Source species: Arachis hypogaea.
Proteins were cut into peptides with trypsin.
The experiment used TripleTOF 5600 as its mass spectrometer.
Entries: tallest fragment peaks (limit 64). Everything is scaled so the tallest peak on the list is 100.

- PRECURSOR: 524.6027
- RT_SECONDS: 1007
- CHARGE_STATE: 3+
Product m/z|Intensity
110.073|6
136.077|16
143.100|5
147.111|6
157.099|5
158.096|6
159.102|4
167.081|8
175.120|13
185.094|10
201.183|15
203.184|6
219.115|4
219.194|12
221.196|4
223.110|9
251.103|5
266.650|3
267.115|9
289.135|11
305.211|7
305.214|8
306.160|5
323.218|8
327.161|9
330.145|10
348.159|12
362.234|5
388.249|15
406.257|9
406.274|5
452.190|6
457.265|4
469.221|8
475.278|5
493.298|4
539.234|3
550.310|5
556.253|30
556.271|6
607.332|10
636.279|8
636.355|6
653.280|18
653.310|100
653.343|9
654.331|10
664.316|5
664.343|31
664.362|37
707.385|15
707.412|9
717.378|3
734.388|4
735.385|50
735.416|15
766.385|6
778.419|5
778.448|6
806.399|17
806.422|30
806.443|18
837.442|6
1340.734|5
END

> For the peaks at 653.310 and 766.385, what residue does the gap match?
The observed gap, 113.075, agrees with the residue mass of leucine or isoleucine (L/I), 113.084.

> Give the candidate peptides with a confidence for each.
(+304.21)-TSGGGAALPSYMR
Confidence in the match: almost certain, 99%

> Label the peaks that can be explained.
immonium Y = 136.08 | int. PS-CO = 157.10 | int. PS-H2O = 167.08 | y1 = 175.12 | int. PS = 185.09 | int. SY = 251.10 | y2-NH3 = 289.14 | tag ion = 305.21 | y2 = 306.16 | y5++ = 327.16 | b1 = 406.26 | y3-NH3 = 452.19 | y3 = 469.22 | b2-H2O = 475.28 | b2 = 493.30 | y4-NH3 = 539.23 | b3 = 550.31 | y4 = 556.25 | b4 = 607.33 | y5-NH3 = 636.28 | a5 = 636.36 | y5 = 653.31 | b5 = 664.36 | b6-H2O = 717.38 | b6 = 735.39 | y6 = 766.39 | b7 = 806.42 | y7 = 837.44

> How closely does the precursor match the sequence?
The calculated value is m/z 524.6100, and the resulting error is -13.8 ppm.

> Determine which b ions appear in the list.
b1, b2, b3, b4, b5, b6 and b7.

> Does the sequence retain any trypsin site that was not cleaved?
No, none.